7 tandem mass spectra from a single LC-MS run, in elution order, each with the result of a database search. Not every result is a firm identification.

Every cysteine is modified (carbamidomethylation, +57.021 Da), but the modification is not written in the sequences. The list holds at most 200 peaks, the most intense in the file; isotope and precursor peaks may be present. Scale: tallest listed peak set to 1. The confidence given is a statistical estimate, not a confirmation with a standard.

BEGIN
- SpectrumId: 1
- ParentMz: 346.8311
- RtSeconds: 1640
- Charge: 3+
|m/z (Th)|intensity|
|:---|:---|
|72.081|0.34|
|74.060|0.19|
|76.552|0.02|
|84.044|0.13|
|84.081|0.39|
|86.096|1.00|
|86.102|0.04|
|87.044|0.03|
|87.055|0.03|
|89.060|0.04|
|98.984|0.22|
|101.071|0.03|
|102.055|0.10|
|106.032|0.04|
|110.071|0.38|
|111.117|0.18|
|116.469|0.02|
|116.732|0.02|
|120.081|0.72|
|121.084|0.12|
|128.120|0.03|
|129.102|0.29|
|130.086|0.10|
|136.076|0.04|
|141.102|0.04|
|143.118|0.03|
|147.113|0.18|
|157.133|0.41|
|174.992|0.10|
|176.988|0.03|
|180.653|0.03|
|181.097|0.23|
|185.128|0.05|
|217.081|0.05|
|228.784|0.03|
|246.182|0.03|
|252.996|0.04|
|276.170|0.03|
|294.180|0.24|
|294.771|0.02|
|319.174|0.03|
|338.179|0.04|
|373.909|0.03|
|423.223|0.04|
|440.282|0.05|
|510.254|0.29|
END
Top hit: no reliable match

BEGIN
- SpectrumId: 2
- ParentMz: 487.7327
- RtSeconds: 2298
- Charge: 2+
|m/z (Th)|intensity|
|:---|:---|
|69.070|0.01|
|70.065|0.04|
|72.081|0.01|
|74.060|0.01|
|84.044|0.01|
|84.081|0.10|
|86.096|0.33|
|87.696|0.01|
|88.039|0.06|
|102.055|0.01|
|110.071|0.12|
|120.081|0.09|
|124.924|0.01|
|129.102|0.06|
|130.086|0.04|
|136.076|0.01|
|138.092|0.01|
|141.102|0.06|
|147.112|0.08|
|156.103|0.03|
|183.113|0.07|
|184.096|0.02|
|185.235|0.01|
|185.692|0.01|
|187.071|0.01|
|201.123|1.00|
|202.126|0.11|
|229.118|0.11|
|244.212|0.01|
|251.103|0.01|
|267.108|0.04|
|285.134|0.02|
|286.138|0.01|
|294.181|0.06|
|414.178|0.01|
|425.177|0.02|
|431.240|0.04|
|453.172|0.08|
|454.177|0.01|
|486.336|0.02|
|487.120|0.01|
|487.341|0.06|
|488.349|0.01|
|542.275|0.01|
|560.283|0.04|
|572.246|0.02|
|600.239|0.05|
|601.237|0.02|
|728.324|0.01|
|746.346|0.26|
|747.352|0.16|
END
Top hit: DLGEEHFK
Confidence: good
Taxon: Bos taurus; Order taken from the database: D1-L2, G3-E4
Labelled peaks: [(84.044, "imm E-H2O"), (84.081, "imm K-NH3"), (86.096, "imm L/I"), (88.039, "a1"), (102.055, "imm E"), (110.071, "imm H"), (120.081, "imm F"), (129.102, "y1-H2O"), (130.086, "y1-NH3"), (147.112, "y1"), (187.071, "int(GE)"), (201.123, "a2"), (202.126, "a2 13C"), (229.118, "b2"), (267.108, "int(EH)"), (285.134, "int(HF)"), (294.181, "y2"), (414.178, "int(EHF)"), (431.240, "y3"), (453.172, "int(GEEH)"), (454.177, "int(GEEH) 13C"), (542.275, "y4-H2O"), (560.283, "y4"), (746.346, "y6"), (747.352, "y6 13C")]

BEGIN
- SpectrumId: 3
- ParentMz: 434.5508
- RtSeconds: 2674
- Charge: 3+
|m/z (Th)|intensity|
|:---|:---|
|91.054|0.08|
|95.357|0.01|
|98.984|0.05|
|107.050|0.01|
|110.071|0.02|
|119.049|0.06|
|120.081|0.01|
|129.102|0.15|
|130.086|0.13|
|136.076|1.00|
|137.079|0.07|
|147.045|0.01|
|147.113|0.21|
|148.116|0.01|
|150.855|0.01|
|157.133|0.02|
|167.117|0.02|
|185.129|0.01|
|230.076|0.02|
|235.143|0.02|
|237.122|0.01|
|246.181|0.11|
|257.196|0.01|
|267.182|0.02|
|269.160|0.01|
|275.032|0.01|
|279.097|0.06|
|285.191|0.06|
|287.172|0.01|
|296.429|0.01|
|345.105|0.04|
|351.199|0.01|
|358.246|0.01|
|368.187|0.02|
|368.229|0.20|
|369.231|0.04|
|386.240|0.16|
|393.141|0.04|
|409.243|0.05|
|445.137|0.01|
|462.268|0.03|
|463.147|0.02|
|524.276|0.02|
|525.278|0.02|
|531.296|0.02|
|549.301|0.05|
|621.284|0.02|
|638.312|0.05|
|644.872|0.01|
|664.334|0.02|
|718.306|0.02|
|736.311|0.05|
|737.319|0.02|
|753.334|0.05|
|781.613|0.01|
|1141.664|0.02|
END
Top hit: unassigned

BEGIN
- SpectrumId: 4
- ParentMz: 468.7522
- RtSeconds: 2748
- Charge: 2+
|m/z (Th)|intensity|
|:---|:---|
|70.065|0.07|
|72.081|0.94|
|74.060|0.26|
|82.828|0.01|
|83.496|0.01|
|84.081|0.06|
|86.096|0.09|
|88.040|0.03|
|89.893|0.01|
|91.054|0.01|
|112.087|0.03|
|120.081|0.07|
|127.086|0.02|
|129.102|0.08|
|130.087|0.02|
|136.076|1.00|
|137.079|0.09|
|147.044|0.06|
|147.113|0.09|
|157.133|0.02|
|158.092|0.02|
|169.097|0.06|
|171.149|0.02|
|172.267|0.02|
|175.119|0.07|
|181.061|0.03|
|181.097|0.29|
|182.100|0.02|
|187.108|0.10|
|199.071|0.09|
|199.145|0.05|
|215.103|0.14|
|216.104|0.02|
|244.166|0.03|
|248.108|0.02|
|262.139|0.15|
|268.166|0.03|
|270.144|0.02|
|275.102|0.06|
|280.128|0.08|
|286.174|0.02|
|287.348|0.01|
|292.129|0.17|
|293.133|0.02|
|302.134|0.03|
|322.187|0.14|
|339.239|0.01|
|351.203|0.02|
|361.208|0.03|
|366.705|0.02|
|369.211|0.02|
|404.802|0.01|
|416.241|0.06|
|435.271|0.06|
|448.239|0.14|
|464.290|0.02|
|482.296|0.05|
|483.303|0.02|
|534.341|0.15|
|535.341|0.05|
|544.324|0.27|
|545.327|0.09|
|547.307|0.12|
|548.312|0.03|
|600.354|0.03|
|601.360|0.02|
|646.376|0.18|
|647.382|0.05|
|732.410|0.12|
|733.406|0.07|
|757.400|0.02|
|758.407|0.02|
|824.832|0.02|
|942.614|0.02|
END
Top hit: unknown

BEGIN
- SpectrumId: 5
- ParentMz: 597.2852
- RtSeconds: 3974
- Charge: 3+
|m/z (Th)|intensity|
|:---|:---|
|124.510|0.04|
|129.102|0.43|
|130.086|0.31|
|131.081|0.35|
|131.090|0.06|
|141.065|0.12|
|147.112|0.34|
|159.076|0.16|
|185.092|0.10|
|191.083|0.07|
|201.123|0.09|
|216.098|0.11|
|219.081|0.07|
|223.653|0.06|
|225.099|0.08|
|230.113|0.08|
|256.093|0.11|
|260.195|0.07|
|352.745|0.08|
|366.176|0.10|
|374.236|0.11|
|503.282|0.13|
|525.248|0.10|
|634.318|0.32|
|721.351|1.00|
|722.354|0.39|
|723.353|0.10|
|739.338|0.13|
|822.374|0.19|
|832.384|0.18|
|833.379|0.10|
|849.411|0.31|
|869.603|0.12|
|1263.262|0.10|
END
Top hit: GTDIHSQTTQSMENIK
Confidence: firm
Order taken from the database: G1-T2, D3-Q7
Labelled peaks: [(129.102, "y1-H2O"), (130.086, "y1-NH3"), (131.081, "a2"), (131.090, "y1-NH3 13C"), (141.065, "b2-H2O"), (147.112, "y1"), (159.076, "b2"), (191.083, "int(SM-CO)"), (216.098, "int(SQ)"), (219.081, "int(SM)"), (225.099, "int(HS)"), (230.113, "int(QT)"), (256.093, "b3-H2O"), (260.195, "y2"), (366.176, "int(DIH)"), (374.236, "y3"), (503.282, "y4"), (634.318, "y5"), (721.351, "y6"), (722.354, "y6 13C"), (723.353, "y6 13C2"), (739.338, "b7"), (822.374, "b15(2+)"), (832.384, "y7-NH3"), (849.411, "y7")]

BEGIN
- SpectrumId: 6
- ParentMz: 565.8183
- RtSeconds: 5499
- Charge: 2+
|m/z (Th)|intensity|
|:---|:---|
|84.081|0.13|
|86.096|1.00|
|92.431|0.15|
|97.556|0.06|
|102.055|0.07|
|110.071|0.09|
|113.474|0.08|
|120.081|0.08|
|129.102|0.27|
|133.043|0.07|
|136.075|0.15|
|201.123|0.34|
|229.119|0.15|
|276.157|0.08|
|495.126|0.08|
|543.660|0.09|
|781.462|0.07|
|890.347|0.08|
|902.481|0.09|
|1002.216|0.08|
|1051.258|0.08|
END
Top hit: unassigned

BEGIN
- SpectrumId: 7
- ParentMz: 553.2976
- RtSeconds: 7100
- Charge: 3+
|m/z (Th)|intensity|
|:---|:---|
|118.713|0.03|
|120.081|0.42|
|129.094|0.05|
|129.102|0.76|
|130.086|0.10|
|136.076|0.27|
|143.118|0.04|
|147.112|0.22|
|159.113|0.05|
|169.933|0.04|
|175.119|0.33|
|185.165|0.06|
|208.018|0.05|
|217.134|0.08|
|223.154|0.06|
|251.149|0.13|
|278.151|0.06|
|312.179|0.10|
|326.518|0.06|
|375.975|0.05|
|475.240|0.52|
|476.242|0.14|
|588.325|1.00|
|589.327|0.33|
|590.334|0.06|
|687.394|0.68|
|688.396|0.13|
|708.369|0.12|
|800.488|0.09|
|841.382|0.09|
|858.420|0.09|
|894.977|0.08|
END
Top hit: NPFKQENIVIYHR
Confidence: good
Order taken from the database: N1-N7
Labelled peaks: [(120.081, "imm F"), (136.076, "imm Y"), (175.119, "y1"), (312.179, "y2"), (475.240, "y3"), (476.242, "y3 13C"), (588.325, "y4"), (589.327, "y4 13C"), (590.334, "y4 13C2"), (687.394, "y5"), (688.396, "y5 13C"), (800.488, "y6"), (841.382, "b7-NH3"), (858.420, "b7")]

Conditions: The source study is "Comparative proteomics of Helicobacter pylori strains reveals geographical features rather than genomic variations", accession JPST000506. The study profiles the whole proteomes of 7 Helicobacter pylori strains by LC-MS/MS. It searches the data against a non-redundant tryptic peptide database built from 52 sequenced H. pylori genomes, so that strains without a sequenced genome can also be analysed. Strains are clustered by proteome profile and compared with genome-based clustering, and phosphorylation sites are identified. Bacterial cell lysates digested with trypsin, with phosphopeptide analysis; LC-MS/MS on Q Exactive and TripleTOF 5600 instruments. Sample details: organism: Helicobacter pylori. Proteins were proteolysed with trypsin.